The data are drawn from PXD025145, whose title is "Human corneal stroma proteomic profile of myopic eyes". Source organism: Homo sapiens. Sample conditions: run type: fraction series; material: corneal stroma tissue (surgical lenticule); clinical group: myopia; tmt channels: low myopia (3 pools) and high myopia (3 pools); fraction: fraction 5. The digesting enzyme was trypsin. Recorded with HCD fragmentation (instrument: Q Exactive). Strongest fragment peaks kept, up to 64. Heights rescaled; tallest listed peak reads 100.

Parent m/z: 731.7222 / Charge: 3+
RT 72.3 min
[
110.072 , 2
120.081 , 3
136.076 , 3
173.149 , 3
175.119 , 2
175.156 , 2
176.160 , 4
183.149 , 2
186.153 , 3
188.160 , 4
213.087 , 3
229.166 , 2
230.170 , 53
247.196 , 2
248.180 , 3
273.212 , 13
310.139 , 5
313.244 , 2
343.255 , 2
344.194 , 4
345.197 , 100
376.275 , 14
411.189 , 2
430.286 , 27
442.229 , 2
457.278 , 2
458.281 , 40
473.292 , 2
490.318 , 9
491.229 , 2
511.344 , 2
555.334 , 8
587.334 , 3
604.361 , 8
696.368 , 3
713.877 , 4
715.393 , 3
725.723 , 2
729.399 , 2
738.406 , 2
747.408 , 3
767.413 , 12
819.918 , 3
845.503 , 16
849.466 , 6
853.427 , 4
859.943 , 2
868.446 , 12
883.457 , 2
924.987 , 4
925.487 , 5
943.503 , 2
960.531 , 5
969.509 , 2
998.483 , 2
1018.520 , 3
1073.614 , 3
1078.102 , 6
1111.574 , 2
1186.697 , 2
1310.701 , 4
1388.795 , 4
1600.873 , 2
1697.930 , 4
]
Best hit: no reliable match
Measured neutral mass: 2192.145 Da